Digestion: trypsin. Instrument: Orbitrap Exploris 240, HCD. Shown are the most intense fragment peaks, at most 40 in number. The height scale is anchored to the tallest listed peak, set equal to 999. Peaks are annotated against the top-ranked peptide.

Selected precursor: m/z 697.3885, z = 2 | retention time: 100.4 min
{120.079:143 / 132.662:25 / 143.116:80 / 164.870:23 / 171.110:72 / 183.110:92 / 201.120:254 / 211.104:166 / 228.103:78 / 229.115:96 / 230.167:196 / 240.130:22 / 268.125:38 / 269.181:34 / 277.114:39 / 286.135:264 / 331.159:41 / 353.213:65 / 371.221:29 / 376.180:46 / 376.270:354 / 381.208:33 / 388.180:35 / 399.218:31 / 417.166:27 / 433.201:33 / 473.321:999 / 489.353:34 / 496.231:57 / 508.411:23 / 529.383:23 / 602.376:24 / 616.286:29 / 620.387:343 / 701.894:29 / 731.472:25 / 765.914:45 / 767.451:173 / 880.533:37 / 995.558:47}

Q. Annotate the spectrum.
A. [(376.27, "y1"), (473.32, "y2"), (620.39, "y3"), (767.45, "y4"), (880.53, "y5"), (995.56, "y6"), (229.12, "b2"), (286.14, "b3"), (399.22, "b4"), (602.38, "y3-H2O"), (211.10, "b2-H2O"), (268.13, "b3-H2O"), (381.21, "b4-H2O"), (496.23, "b5-H2O"), (201.12, "a2"), (371.22, "a4"), (143.12, "int(GL-CO)"), (171.11, "int(GL)"), (376.18, "int(DLF)"), (120.08, "immonium F"), (230.17, "tag ion")]

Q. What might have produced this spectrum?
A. EVGLDLFFPK(tmt)
Confidence: confident, 99%
Could also be: none close

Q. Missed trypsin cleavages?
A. The peptide contains none.